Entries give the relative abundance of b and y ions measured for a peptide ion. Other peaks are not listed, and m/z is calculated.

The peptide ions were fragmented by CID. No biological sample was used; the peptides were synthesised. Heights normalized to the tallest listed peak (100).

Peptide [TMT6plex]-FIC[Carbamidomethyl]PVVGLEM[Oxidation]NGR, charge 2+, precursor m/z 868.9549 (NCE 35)
346.183 : 2 <y3>
377.239 : 86 <b1>
446.221 : 1 <y8^2>
490.323 : 86 <b2>
493.219 : 17 <y4>
622.261 : 32 <y5>
624.297 : 1 <y11^2>
650.353 : 100 <b3>
680.839 : 1 <y12^2>
735.345 : 4 <y6>
747.406 : 2 <b4>
792.367 : 52 <y7>
846.474 : 57 <b5>
891.435 : 17 <y8>
945.543 : 71 <b6>
990.504 : 4 <y9>
1002.564 : 15 <b7>
1087.556 : 98 <y10>
1115.648 : 29 <b8>
1244.691 : 52 <b9>
1247.587 : 80 <y11>
1360.671 : 37 <y12>
1391.726 : 5 <b10>
1562.791 : 2 <b12>

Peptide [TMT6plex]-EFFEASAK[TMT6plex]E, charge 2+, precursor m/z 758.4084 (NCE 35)
332.197 : 3 <y4^2>
359.213 : 36 <b1>
505.318 : 22 <y2>
506.281 : 43 <b2>
576.355 : 18 <y3>
579.306 : 2 <y8^2>
653.350 : 34 <b3>
663.387 : 35 <y4>
684.882 : 100 <b8^2>
734.425 : 57 <y5>
782.392 : 47 <b4>
853.429 : 27 <b5>
863.467 : 35 <y6>
940.461 : 18 <b6>
1010.536 : 43 <y7>
1011.498 : 36 <b7>
1157.604 : 38 <y8>

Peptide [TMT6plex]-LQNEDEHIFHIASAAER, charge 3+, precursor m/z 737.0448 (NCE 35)
343.254 : 3 <b1>
375.199 : 3 <y3>
427.728 : 7 <y8^2>
446.236 : 3 <y4>
471.313 : 3 <b2>
501.262 : 7 <y9^2>
533.268 : 10 <y5>
548.267 : 100 <b7^2>
557.804 : 7 <y10^2>
585.356 : 7 <b3>
604.305 : 73 <y6>
626.333 : 17 <y11^2>
678.343 : 30 <b9^2>
690.855 : 27 <y12^2>
714.398 : 20 <b4>
717.389 : 33 <y7>
746.873 : 17 <b10^2>
748.368 : 7 <y13^2>
803.415 : 23 <b11^2>
829.425 : 37 <b5>
838.933 : 7 <b12^2>
854.448 : 27 <y8>
882.449 : 3 <b13^2>
933.940 : 7 <y16^2>
953.486 : 7 <b15^2>
958.468 : 30 <b6>
1001.516 : 40 <y9>
1018.008 : 17 <b16^2>
1095.527 : 7 <b7>
1114.600 : 7 <y10>
1208.611 : 7 <b8>
1355.679 : 3 <b9>

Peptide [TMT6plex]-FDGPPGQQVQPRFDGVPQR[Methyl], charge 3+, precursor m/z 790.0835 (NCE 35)
377.239 : 4 <b1>
414.246 : 6 <y3>
416.719 : 1 <y7^2>
492.266 : 45 <b2>
513.314 : 1 <y4>
543.296 : 3 <y9^2>
549.287 : 10 <b3>
570.336 : 50 <y5>
607.325 : 1 <y10^2>
646.340 : 5 <b4>
685.363 : 3 <y6>
720.889 : 1 <y12^2>
768.910 : 13 <b12^2>
800.414 : 2 <b6>
813.429 : 2 <y14^2>
832.431 : 4 <y7>
842.444 : 1 <b13^2>
861.955 : 5 <y15^2>
899.957 : 78 <b14^2>
910.482 : 12 <y16^2>
928.468 : 5 <b15^2>
928.473 : 6 <b7>
938.992 : 100 <y17^2>
978.002 : 20 <b16^2>
988.532 : 2 <y8>
996.506 : 10 <y18^2>
1056.531 : 4 <b8>
1090.558 : 13 <b18^2>
1155.600 : 4 <b9>
1283.658 : 4 <b10>

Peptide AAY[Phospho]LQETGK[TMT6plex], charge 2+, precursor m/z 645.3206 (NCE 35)
332.197 : 2 <y4^2>
376.276 : 21 <y1>
386.111 : 23 <b3>
433.297 : 42 <y2>
452.769 : 1 <y6^2>
499.195 : 18 <b4>
534.345 : 41 <y3>
574.284 : 9 <y7^2>
609.802 : 7 <y8^2>
627.254 : 100 <b5>
663.387 : 37 <y4>
756.296 : 28 <b6>
791.446 : 23 <y5>
857.344 : 17 <b7>
904.530 : 15 <y6>
914.366 : 5 <b8>

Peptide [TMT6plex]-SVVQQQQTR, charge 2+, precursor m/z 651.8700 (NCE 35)
276.167 : 8 <y2>
317.202 : 49 <b1>
330.675 : 2 <y5^2>
394.704 : 3 <y6^2>
404.225 : 14 <y3>
416.271 : 77 <b2>
493.773 : 1 <y8^2>
515.339 : 99 <b3>
532.284 : 36 <y4>
660.342 : 25 <y5>
771.456 : 78 <b5>
788.401 : 64 <y6>
887.469 : 100 <y7>
899.515 : 54 <b6>
986.538 : 56 <y8>
1027.573 : 34 <b7>
1128.621 : 43 <b8>

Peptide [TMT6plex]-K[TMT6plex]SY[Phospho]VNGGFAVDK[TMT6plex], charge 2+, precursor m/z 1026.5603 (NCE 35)
376.276 : 86 <y1>
433.253 : 2 <y6^2>
491.303 : 20 <y2>
518.785 : 2 <y8^2>
587.428 : 33 <b1>
590.371 : 12 <y3>
594.315 : 2 <b6^2>
622.826 : 2 <b7^2>
661.408 : 15 <y4>
674.460 : 9 <b2>
696.360 : 4 <b8^2>
731.878 : 6 <b9^2>
733.350 : 4 <y11^2>
781.413 : 7 <b10^2>
808.477 : 8 <y5>
838.926 : 25 <b11^2>
865.498 : 11 <y6>
917.490 : 3 <b3>
922.520 : 23 <y7>
1016.558 : 4 <b4>
1036.562 : 6 <y8>
1130.601 : 19 <b5>
1135.631 : 9 <y9>
1187.623 : 7 <b6>
1244.644 : 6 <b7>
1378.661 : 3 <y10>
1391.713 : 13 <b8>
1462.750 : 12 <b9>
1465.693 : 20 <y11>
1561.818 : 15 <b10>
1676.845 : 100 <b11>

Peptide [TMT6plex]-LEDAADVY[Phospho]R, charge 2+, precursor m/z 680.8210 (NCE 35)
343.254 : 12 <b1>
418.149 : 5 <y2>
472.297 : 17 <b2>
517.217 : 77 <y3>
587.324 : 100 <b3>
632.244 : 55 <y4>
658.361 : 14 <b4>
703.281 : 7 <y5>
729.398 : 12 <b5>
774.318 : 87 <y6>
844.425 : 91 <b6>
889.345 : 14 <y7>
943.493 : 19 <b7>
1018.388 : 4 <y8>
1186.523 : 11 <b8>

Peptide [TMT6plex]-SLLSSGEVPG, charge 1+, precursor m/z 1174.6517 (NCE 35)
430.286 : 2 <b2>
543.370 : 5 <b3>
630.402 : 4 <b4>
717.434 : 4 <b5>
774.456 : 3 <b6>
903.498 : 58 <b7>
1002.567 : 100 <b8>
1099.620 : 2 <b9>

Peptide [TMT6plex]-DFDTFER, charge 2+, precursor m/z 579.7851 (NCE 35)
175.119 : 6 <y1>
345.197 : 11 <b1>
451.230 : 2 <y3>
492.266 : 4 <b2>
552.278 : 100 <y4>
607.292 : 97 <b3>
667.305 : 2 <y5>
708.340 : 14 <b4>
814.373 : 17 <y6>
855.409 : 15 <b5>
984.451 : 31 <b6>

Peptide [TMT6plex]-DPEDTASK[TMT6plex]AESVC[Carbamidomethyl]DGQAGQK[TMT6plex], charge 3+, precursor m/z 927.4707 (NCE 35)
345.197 : 30 <b1>
376.276 : 7 <y1>
504.334 : 2 <y2>
561.356 : 13 <y3>
571.292 : 5 <b3>
632.393 : 15 <y4>
651.851 : 9 <b8^2>
686.319 : 43 <b4>
687.369 : 25 <b9^2>
704.340 : 1 <y11^2>
751.891 : 29 <b10^2>
760.451 : 2 <y5>
787.367 : 4 <b5>
795.407 : 17 <b11^2>
817.473 : 75 <y6>
844.941 : 17 <b12^2>
858.404 : 4 <b6>
918.488 : 4 <y13^2>
932.500 : 3 <y7>
945.436 : 2 <b7>
962.004 : 8 <y14^2>
982.470 : 100 <b14^2>
997.523 : 4 <y15^2>
1010.980 : 4 <b15^2>
1048.046 : 62 <y16^2>
1075.010 : 9 <b16^2>
1092.531 : 16 <y8>
1105.560 : 10 <y17^2>
1110.528 : 12 <b17^2>
1139.039 : 5 <b18^2>
1191.599 : 4 <y9>
1203.068 : 9 <b19^2>
1218.607 : 84 <y19^2>
1278.631 : 19 <y10>
1302.694 : 2 <b8>
1407.674 : 4 <y11>
1478.711 : 4 <y12>